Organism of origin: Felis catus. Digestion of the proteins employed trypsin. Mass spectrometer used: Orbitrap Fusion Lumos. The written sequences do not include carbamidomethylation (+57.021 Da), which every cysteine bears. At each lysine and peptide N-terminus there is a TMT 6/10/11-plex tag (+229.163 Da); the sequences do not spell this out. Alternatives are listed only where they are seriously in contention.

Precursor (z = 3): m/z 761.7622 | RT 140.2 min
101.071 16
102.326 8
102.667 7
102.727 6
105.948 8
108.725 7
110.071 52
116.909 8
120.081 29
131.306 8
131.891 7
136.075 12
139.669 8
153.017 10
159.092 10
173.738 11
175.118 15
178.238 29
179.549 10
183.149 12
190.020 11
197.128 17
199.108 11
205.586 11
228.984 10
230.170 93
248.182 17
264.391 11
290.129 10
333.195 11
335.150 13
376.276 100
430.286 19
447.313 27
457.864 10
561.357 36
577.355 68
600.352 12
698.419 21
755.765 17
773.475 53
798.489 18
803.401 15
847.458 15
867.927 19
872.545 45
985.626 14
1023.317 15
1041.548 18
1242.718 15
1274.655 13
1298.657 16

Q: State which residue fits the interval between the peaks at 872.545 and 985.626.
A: Gap: 113.081 | Match: leucine or isoleucine (L/I) | Residue mass: 113.084

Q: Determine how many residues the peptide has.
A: A total of 16 residues.

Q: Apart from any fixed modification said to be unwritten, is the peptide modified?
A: Negative.

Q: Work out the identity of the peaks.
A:
y1+ 376.28
y2+ 447.31
y3+ 561.36
y4+ 698.42
y7+ 1041.55
y9+ 1298.66
b2+ 430.29
b3+ 577.36
b5+ 773.48
b6+ 872.55
b7+ 985.63
b9+ 1242.72
prec-H2O+++ 755.77
PV internal 197.13
imm(Q) 101.07
imm(H) 110.07
imm(F) 120.08
cleaved tag 230.17

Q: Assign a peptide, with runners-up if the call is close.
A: SLFPVVLEQLDDHNAK (confidence 99%)

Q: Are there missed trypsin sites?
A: Count: 0.

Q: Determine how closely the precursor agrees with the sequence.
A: Calc. m/z 761.7632, error -1.3 ppm.